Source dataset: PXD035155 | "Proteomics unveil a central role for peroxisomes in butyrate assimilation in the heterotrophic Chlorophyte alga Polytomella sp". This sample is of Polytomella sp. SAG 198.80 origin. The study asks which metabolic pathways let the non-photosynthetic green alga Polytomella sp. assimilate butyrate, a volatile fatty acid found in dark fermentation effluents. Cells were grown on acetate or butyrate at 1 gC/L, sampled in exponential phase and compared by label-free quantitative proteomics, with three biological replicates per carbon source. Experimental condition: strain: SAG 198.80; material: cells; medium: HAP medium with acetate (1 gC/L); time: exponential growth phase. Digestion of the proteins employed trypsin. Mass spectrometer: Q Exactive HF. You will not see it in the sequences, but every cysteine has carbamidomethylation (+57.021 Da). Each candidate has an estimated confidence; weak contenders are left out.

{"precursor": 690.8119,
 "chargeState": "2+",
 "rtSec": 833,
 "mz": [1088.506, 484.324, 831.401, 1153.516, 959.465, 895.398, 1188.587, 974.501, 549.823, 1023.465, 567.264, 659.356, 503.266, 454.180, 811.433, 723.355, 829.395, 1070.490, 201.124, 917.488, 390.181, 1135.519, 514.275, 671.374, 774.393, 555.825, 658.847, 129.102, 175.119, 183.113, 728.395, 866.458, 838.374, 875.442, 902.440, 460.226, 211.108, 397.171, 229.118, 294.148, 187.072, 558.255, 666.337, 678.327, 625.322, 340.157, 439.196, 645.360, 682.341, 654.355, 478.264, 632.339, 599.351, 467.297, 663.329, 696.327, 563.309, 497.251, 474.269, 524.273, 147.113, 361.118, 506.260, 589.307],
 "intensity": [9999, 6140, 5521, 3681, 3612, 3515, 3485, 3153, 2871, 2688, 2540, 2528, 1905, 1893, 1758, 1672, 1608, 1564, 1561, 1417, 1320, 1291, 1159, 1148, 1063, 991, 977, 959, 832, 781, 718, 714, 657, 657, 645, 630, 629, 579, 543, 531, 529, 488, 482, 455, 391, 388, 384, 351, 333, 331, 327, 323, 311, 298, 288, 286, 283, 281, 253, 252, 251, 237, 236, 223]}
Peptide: EVEGAGDGVLCM[Oxidation]K
ID confidence: 0.99
PTMs: oxidation on M12; Molecular formula: C55H93N15O22S2; Calculated monoisotopic mass: 1379.6061 Da; Share of listed intensity explained: 51%; Backbone bonds with an ion: 10 of 12; Neutral mass: 1379.609 Da; Order taken from the database: E1-V2, G4-A5
Fragment annotation: 129.102: y(1)-H2O | 147.113: y(1) | 201.124: a(2) | 211.108: b(2)-H2O | 229.118: b(2) | 294.148: y(2) | 390.181: y(3)-CH4SO | 397.171: b(4)-H2O | 439.196: y(8)-H2O²⁺ | 454.180: y(3) | 503.266: y(4)-CH4SO | 567.264: y(4) | 659.356: y(6)-CH4SO | 666.337: y(5) | 723.355: y(6) | 831.401: y(8)-CH4SO | 838.374: y(7) | 895.398: y(8) | 902.440: y(9)-CH4SO | 959.465: y(10)-CH4SO | 1023.465: y(10) | 1088.506: y(11)-CH4SO